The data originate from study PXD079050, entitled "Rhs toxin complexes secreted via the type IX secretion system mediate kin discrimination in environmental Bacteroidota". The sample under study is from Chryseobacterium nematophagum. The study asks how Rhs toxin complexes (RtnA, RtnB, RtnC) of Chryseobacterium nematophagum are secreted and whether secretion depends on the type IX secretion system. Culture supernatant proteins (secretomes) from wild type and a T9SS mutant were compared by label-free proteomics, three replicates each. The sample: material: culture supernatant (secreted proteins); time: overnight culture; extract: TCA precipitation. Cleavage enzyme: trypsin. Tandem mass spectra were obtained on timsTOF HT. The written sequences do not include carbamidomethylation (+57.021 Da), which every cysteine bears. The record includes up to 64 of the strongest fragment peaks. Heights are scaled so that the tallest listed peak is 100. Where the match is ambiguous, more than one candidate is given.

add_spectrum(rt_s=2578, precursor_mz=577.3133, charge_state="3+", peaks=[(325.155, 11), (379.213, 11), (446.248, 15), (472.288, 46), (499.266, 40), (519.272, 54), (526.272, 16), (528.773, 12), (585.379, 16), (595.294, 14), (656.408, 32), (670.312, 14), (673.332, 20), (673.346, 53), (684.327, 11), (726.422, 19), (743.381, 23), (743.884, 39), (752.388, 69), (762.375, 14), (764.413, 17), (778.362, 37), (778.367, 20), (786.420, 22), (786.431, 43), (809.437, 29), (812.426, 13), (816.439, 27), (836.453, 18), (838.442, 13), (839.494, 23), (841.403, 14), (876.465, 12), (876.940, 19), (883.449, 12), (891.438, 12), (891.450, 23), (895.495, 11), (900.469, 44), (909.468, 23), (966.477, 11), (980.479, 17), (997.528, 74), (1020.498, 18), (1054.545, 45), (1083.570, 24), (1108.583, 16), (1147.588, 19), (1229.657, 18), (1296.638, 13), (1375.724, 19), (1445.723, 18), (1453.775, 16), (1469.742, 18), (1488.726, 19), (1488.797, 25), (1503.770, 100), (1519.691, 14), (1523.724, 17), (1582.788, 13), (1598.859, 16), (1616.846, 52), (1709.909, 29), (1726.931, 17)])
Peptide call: LLQNLKEIEEPFEK 90%
Modifications: none; Chemical formula: C79H128N18O25; Monoisotopic mass: 1728.9298 Da; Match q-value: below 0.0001; Precursor neutral mass: 1728.918 Da
Interpreted peaks: 778.362 -> y6, 891.450 -> y7, 1020.498 -> y8, 1375.724 -> y11, 1503.770 -> y12, 752.388 -> y12^2+, 1616.846 -> y13, 839.494 -> b7, 743.381 -> y12-H2O^2+, 743.884 -> y12-NH3^2+, 1598.859 -> y13-H2O